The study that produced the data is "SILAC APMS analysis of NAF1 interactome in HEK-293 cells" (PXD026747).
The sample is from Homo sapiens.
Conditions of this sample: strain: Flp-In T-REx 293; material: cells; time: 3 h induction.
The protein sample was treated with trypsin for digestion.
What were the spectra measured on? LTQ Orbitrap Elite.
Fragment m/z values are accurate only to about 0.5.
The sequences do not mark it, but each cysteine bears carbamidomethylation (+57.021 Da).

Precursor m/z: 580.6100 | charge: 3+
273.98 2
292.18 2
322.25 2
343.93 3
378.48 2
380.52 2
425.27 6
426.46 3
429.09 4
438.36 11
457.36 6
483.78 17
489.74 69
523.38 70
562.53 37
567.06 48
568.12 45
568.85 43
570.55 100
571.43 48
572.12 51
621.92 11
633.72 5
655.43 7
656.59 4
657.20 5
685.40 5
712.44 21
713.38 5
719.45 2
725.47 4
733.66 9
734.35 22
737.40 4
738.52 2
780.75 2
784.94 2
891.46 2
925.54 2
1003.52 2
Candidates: {"GDTPGHATPGHGGATSSAR[+6.0201]": "99%"}
Modifications: a heavy SILAC label on R19; Theoretical neutral mass: 1738.8079 Da; Error: +0.2 ppm; Intensity explained: 45%; Cleavages seen: 9 of 18; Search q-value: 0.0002
Annotated peaks:
273.98 2 b3
292.18 2 ?
322.25 2 ?
343.93 3 ?
378.48 2 ?
380.52 2 ?
425.27 6 y9²⁺
426.46 3 ?
429.09 4 ?
438.36 11 y14³⁺
457.36 6 y15³⁺
483.78 17 y16-H2O³⁺
489.74 69 y16³⁺
523.38 70 y17³⁺
562.53 37 ?
567.06 48 ?
568.12 45 ?
568.85 43 ?
570.55 100 ?
571.43 48 ?
572.12 51 b13²⁺
621.92 11 ?
633.72 5 ?
655.43 7 y7
656.59 4 ?
657.20 5 y14²⁺
685.40 5 y15²⁺
712.44 21 y8
713.38 5 y8 isotope
719.45 2 b8-H2O
725.47 4 ?
733.66 9 ?
734.35 22 y16²⁺
737.40 4 b8
738.52 2 ?
780.75 2 ?
784.94 2 ?
891.46 2 b10
925.54 2 ?
1003.52 2 y11